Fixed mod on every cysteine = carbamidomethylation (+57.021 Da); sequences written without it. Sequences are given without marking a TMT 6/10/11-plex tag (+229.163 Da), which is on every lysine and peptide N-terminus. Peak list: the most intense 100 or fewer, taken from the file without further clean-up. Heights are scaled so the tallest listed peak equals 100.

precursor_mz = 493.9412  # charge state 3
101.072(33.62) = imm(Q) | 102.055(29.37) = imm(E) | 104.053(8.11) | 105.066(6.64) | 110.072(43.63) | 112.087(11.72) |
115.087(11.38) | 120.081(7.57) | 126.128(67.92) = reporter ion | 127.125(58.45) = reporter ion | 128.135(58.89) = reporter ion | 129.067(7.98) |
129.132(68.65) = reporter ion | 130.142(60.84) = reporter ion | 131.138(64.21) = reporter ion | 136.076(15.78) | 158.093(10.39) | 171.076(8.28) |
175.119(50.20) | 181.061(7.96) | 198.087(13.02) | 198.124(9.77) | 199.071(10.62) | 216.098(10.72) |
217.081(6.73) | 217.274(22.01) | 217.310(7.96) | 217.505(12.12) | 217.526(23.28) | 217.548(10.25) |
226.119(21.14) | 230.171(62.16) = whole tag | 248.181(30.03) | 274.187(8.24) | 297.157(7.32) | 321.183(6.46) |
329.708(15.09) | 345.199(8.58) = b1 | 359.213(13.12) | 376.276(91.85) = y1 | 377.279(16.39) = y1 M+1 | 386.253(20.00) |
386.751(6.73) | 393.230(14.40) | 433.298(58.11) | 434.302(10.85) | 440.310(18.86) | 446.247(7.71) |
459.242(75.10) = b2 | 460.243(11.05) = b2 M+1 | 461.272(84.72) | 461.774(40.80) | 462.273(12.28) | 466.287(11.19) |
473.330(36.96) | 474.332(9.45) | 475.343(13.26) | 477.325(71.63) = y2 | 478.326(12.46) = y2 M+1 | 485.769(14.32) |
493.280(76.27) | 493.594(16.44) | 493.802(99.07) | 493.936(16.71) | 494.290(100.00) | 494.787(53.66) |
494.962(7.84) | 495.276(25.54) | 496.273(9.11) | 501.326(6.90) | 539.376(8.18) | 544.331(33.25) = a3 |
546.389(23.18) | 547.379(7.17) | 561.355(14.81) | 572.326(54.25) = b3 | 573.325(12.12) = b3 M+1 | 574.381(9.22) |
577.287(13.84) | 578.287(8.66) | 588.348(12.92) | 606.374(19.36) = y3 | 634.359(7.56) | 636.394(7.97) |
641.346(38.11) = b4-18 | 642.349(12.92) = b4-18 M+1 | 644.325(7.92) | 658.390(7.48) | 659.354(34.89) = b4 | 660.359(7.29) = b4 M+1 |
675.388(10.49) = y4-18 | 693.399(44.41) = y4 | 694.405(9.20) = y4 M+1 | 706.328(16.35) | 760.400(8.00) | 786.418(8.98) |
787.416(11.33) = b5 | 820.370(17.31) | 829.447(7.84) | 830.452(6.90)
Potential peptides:
#1 DNLSQSETK (confident, 99%)
Elemental formula: C56[13C]8H108N14[15N]2O23; Calculated monoisotopic mass: 1478.7982 Da; Mass error: +2.4 ppm; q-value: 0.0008; Protein: Nucleoprotein TPR (Tpr, F1MA98); Taxon: Rattus norvegicus; Order taken from the database: none

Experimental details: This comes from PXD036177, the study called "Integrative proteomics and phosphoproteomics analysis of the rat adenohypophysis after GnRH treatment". Sample organism: Rattus norvegicus. Sample details: material: adenohypophysis; multiplexed conditions: negative control and GnRH (gonadorelin) treated. Protein digestion was performed with trypsin. The instrument in this experiment was Q Exactive HF; ions were fragmented by HCD.